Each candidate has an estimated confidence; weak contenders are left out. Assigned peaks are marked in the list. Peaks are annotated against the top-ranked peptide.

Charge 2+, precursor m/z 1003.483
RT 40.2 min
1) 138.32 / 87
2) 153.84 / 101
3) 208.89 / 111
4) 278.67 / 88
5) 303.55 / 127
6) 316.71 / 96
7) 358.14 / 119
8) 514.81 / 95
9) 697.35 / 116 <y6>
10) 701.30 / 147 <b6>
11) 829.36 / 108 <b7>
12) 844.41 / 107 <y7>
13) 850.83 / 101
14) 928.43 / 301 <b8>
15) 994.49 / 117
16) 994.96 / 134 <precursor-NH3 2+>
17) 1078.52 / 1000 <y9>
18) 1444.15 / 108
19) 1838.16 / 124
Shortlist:
#1 VKDENDQVPHFSQATYK: 0.90
Calculated monoisotopic mass: 2004.9541 Da | Intensity explained: 60% | Cleavages seen: 5 of 16 | Source protein: Cadherin-16 (CDH16, Q5E9G7) | Position in protein: 116-132 | Species: Bos taurus | Residues whose order the peaks leave open: V1-D6, P9-H10, S12-K17

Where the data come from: This one is from Bos taurus. The sample: strain: German Holstein; material: kidney cortex and medulla; medium: total mixed ration, 15% crude protein. For digestion, trypsin was used. Recorded on Q Exactive HF.